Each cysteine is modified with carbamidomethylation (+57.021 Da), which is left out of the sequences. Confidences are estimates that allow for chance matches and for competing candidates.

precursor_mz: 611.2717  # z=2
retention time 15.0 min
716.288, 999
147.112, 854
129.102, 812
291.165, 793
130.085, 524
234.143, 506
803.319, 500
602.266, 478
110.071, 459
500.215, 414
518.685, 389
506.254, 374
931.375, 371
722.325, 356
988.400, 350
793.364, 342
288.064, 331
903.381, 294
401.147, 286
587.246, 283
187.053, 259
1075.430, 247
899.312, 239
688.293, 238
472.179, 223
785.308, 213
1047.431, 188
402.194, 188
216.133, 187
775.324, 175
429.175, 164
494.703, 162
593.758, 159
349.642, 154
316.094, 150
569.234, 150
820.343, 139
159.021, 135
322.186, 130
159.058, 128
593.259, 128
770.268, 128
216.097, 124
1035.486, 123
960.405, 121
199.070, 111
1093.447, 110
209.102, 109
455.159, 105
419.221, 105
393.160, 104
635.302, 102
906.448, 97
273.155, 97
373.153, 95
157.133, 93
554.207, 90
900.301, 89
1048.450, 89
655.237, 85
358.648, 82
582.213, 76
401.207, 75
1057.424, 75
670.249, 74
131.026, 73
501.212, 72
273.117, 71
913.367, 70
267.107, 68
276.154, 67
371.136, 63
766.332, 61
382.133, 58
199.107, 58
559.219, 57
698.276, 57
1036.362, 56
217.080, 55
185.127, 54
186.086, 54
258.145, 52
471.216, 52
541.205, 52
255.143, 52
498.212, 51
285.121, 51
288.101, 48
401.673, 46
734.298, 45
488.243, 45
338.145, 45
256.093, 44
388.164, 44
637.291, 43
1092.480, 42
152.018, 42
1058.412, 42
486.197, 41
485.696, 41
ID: M[+15.9949]GE[-18.0106]LASESQGSK
Confidence: possible
Marked peaks: b7 716.29; y1 147.11; y1-18 129.10; y3 291.17; y1-17 130.09; y2 234.14; b8 803.32; precursor-18^2 602.27; b5 500.22; y5 506.25; b9 931.38; y7 722.33; b10 988.40; y8 793.36; a9 903.38; b6 587.25; b2-18 187.05; b11 1075.43; a7 688.29; b8-18 785.31; a11 1047.43; y4-17 402.19; y2-18 216.13; a8 775.32; b4 429.18; b3 316.09; b6-18 569.23; int. SQ 216.10; a10 960.41; int. SE-18 199.07; y4 419.22; y6 635.30; y9 906.45; y3-18 273.16; int. LA-28 157.13; b11-18 1057.42; int. SQG 273.12; b9-18 913.37; b7-18 698.28; int. SE 217.08; int. LA 185.13; int. QG 186.09; a3 288.10; y5-18 488.24; b11-17 1058.41

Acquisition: Sampled organism(s): Homo sapiens. Experimental condition: strain: A549; material: cell lysate immunoprecipitate; extract: anti-FLAG immunoprecipitation. Proteolysis: trypsin. Precursors were fragmented using HCD; instrument: Orbitrap Exploris 480.